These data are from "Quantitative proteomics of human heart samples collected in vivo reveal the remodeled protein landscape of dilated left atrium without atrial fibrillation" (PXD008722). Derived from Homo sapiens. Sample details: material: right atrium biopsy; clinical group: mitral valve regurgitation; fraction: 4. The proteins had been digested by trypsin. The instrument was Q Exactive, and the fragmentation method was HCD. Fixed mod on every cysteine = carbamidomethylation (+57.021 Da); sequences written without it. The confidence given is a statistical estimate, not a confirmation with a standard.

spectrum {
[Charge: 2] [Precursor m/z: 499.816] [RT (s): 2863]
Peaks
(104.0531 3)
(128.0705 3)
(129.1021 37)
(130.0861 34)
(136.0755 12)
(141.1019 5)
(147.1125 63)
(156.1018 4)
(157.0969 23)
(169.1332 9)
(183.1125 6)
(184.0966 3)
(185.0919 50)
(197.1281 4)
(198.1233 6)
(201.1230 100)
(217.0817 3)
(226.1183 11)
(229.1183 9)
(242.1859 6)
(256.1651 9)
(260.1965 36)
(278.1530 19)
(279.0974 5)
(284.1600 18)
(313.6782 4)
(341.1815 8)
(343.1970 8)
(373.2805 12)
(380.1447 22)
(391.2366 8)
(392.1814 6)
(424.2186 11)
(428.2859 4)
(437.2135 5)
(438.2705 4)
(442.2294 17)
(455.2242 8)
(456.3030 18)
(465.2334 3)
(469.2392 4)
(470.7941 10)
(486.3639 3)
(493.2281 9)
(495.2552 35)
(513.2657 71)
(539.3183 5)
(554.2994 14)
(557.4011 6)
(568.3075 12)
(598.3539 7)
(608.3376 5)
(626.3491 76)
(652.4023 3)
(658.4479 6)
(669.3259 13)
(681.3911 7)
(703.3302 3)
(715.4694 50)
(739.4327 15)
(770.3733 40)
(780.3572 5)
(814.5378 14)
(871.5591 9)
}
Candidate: VPSASALIIK
Assignment confidence: likely
Close rivals: PVSASALIIK, long shot
The peaks leave doubt about the order of one residue pair.
Measured neutral mass: 997.617 Da
Fragment assignments for the leading candidate: 129.1021 (y(1)-H2O+), 130.0861 (y(1)-NH3+), 147.1125 (y(1)+), 157.0969 (PS-CO internal), 169.1332 (a(2)+), 185.0919 (PS internal), 197.1281 (b(2)+), 242.1859 (y(2)-H2O+), 256.1651 (a(3)+), 260.1965 (y(2)+), 284.1600 (b(3)+), 343.1970 (ASAL internal), 373.2805 (y(3)+), 424.2186 (b(5)-H2O+), 442.2294 (b(5)+), 486.3639 (y(4)+), 495.2552 (b(6)-H2O+), 513.2657 (b(6)+), 557.4011 (y(5)+), 598.3539 (a(7)+), 608.3376 (b(7)-H2O+), 626.3491 (b(7)+), 715.4694 (y(7)+), 739.4327 (b(8)+)